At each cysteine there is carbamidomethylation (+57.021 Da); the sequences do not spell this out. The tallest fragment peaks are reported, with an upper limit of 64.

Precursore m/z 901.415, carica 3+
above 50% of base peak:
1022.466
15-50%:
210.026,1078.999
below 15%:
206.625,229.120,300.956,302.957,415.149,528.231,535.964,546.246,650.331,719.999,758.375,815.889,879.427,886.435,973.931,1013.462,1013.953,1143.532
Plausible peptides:
  LDSTELPSNDDTDYETGNLGHRPR (confidence 90%)
Modified residues: none; Theoretical neutral mass: 2701.2216 Da; Bond coverage: 7 of 23; Residues the ladder does not order: L1-D2, S3-T4, P7-D10, T12-D13, Y14-R24
Assignments: y11++ 650.331 | y13++ 758.375 | y14++ 815.889 | y18++ 1022.466 | y20++ 1143.532 | b2 229.120 | b5 546.246 | y18-H2O++ 1013.462 | y18-NH3++ 1013.953 | b5-H2O 528.231

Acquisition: Digestion was done with trypsin. Measured on Q Exactive.